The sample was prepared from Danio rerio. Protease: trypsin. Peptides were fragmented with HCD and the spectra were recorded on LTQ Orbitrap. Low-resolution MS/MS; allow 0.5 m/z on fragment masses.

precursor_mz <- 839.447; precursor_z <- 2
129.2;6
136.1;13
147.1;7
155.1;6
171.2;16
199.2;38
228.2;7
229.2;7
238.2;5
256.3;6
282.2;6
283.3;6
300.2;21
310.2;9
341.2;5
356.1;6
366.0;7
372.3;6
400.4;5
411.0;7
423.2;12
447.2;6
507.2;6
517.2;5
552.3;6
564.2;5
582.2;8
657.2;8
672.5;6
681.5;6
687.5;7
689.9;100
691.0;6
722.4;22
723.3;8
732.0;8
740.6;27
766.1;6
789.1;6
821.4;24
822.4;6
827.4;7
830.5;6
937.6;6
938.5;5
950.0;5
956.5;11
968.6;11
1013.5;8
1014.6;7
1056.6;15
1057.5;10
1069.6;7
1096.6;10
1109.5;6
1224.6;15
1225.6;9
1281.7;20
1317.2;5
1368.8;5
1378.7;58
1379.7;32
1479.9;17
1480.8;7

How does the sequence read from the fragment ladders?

For precursor m/z 839.447 and charge 2+: neutral mass 1676.879 Da.

y-ion series, C-terminus onward, starting at 19.018 (water plus a proton):
y1 147.1: +128.1 = K/Q
y2 310.2: +163.1 = Y
y3 423.2: +113.0 = L/I
y4 552.3: +129.1 = E
y6 722.4: +170.1 = a gap that could be A + V, or G + L/I
y7 821.4: +99.0 = V
y8 968.6: +147.2 = F
y9 1096.6: +128.0 = K/Q
y? 1224.6: +128.0 = a gap that could be K/Q, or A + G
y? 1281.7: +57.1 = G
y? 1378.7: +97.0 = P
y? 1479.9: +101.2 = T
From the final y ion to the full peptide (MH+): 198.0 = a gap that could be P + T, or V + V

b series | from N-terminus | start H+ (1.007):
b2 199.2: +198.2 = a gap that could be P + T, or V + V
b3 300.2: +101.0 = T
b? 582.2: +282.0 = a gap, left open
b? 956.5: +374.3 = a gap, left open
b? 1013.5: +57.0 = G
b? 1368.8: +355.3 = a gap, left open
Whole peptide (MH+, less water) minus the last b ion: 291.1 = a gap that could be C(+57.02) + M, or K/Q + Y

b 1013.5 plus y 552.3 differs from the neutral mass plus two protons by 113.1 = L/I

That gives [198.2 Da]TPG[128.0 Da](K/Q)FVGLELY(K/Q); these steps do not settle the rest. L is written for L/I.

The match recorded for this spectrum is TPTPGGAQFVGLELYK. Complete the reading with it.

The gap of 198.2 is TP, calculated 198.100.
The gap of 128.0 is GA, calculated 128.059.
The whole peptide comes to 1676.877 Da, against 1676.879 measured.

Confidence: almost certain
Annotated peaks:
y1-H2O: 129.2
Imm-Y: 136.1
y1: 147.1
a2: 171.2
b2: 199.2
b3-H2O: 282.2
b3: 300.2
y2: 310.2
y3: 423.2
y4: 552.3
b7-H2O: 564.2
b7: 582.2
y13(2+): 689.9
y6: 722.4
y6 13C: 723.3
y14(2+): 740.6
y15(2+): 789.1
y7: 821.4
y7 13C: 822.4
parent-H2O(2+): 830.5
b10: 956.5
y8: 968.6
b11: 1013.5
y9: 1096.6
b12-NH3: 1109.5
y11: 1224.6
y11 13C: 1225.6
y12: 1281.7
b14: 1368.8
y13: 1378.7
y13 13C: 1379.7
y14: 1479.9
y14 13C: 1480.8